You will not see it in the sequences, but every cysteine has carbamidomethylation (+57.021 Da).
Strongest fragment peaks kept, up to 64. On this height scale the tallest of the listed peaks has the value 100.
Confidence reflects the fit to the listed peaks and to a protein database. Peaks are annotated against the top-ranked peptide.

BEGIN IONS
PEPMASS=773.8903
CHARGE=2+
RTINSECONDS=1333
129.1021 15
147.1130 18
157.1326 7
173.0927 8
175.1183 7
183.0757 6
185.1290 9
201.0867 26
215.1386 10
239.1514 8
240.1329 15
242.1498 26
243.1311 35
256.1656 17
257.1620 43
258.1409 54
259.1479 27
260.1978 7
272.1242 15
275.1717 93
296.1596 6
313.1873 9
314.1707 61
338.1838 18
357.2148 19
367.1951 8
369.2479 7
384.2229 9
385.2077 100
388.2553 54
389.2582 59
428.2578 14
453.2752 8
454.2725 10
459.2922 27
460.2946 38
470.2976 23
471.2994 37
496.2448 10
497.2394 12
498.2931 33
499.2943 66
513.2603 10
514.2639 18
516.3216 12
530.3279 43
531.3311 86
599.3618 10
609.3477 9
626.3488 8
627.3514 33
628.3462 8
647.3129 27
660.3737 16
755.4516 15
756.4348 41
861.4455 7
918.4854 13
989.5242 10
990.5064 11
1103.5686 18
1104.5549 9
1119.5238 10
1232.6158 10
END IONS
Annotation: y1 = 147.11; y2 = 260.20; y8 = 918.49; y9 = 989.52; y10 = 1103.57; y11 = 1232.62; b2 = 201.09; b3 = 314.17; y1-H2O = 129.10; y4-H2O = 470.30; b2-H2O = 183.08; b3-H2O = 296.16; a2 = 173.09
Rank 1: EALENANTNTEVLK at M+1
Confidence: high
Chemical formula: C64H108N18O26
Calculated mass: 1544.7682 Da
Share of listed intensity explained: 15%
Observed mass: 1545.766 Da (M+1 peak)
Order not shown by the fragments: E1-A2, N7-V12

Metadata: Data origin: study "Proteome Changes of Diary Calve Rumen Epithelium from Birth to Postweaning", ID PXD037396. The sample comes from Bos taurus. Conditions of this sample: strain: Holstein; material: rumen epithelium. Protein cleavage by trypsin. The mass spectrometer used was Q Exactive HF, with HCD as the fragmentation method.